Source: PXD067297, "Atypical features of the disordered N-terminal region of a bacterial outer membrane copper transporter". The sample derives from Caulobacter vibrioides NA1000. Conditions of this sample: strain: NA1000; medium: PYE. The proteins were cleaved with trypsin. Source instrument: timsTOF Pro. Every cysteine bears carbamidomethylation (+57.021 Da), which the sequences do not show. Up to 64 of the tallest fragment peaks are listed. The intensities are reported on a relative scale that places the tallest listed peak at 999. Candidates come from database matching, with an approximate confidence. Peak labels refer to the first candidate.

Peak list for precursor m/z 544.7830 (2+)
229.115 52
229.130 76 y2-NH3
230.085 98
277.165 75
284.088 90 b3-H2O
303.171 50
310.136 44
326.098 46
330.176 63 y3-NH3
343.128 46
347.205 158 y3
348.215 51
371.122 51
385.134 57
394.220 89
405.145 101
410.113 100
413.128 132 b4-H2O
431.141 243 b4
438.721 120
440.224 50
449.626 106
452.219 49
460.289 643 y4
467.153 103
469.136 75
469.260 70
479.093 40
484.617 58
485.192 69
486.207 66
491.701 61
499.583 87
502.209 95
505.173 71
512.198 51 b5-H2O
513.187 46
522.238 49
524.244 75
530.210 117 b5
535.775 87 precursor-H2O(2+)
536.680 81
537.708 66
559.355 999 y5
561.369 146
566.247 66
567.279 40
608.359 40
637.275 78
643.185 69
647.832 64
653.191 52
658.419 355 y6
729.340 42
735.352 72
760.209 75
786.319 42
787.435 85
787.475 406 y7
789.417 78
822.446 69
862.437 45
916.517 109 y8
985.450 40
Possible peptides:
1. DGEEVVLTAR	firm, 99%
Mods: none; Formula: C45H77N13O18; Explained intensity: 51%; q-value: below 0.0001; Observed mass: 1087.551 Da; Stretches of unproven order: D1-G2, T8-R10